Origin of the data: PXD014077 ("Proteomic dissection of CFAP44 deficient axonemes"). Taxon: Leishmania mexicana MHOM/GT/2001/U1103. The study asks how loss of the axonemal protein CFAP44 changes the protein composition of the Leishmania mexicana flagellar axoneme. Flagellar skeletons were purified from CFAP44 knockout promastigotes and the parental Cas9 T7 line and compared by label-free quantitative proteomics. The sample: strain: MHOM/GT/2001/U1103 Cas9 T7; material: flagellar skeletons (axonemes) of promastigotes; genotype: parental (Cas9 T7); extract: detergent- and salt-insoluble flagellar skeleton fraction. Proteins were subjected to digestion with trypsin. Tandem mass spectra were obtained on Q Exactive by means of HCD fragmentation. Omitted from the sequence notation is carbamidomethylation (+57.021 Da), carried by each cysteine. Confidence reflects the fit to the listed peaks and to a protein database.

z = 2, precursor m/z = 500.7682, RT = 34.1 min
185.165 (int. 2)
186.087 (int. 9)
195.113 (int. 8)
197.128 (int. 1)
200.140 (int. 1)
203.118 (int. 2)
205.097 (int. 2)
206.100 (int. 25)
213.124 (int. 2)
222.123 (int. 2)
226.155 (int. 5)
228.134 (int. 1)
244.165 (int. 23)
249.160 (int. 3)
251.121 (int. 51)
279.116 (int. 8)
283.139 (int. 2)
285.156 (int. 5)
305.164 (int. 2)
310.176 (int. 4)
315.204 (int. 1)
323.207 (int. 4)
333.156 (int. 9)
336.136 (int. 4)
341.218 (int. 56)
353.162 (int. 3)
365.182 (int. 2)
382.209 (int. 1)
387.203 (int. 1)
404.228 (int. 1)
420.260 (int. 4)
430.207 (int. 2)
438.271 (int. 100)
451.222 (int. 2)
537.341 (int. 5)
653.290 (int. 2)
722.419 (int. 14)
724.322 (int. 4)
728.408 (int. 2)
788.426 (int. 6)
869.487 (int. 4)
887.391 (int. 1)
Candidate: MFGQVPPPK, 99%
Modified residues: none | Formula: C47H73N11O11S | Precursor mass error: +0.7 ppm | Share of listed intensity explained: 81% | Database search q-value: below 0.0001 | Taxon: Leishmania mexicana
Annotated peaks: 186.087 (int. GQ) | 195.113 (int. PP) | 197.128 (int. VP) | 200.140 (int. QV-CO) | 205.097 (int. FG) | 226.155 (y2-H2O) | 228.134 (int. QV) | 244.165 (y2) | 251.121 (a2) | 279.116 (b2) | 285.156 (int. GQV) | 323.207 (y3-H2O) | 333.156 (int. FGQ) | 336.136 (b3) | 341.218 (y3) | 382.209 (int. GQVP) | 420.260 (y4-H2O) | 438.271 (y4) | 537.341 (y5) | 722.419 (y7) | 869.487 (y8)